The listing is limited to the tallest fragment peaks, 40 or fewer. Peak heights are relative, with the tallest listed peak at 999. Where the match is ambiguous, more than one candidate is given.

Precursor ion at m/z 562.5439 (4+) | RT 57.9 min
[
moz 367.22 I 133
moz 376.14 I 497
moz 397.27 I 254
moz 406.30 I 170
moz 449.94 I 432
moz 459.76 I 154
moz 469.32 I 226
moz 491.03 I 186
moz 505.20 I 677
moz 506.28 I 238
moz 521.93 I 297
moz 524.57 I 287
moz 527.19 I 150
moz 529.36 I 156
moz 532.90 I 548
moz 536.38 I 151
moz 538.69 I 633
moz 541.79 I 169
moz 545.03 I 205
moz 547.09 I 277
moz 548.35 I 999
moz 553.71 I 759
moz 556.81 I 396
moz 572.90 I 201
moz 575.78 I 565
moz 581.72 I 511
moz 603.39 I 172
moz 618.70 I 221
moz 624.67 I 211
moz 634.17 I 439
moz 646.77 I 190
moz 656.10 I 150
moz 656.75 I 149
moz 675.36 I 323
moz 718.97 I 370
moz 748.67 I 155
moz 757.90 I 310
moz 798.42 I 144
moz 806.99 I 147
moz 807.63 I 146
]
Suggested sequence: (+229.16)-YFATVSGSASEANVEEK(+229.16)
How sure: very high
Modifications: a TMT 6/10/11-plex tag on the N-terminus and a TMT 6/10/11-plex tag on K17
Formula: C93[13C]8H157N21[15N]2O34
Error: -0.3 ppm
Intensity explained: 41%
Organism: Mus musculus
Assigned peaks: y1 (376.14), y2 (505.20), y3 (634.17), y4^2+ (367.22), y6^2+ (459.76), y9^2+ (603.39), y10^2+ (646.77), y11^2+ (675.36), y12^2+ (718.97), b8^2+ (521.93), b13^2+ (757.90), b14^2+ (807.63), b9-H2O^2+ (548.35), b14-H2O^2+ (798.42), y2 M+1 (506.28)

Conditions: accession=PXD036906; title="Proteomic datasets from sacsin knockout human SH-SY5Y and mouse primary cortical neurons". The biological source of the sample is Mus musculus. Protease for the digest: trypsin. The data were collected using CID fragmentation. MS2 resolution: low (0.5 m/z tolerance).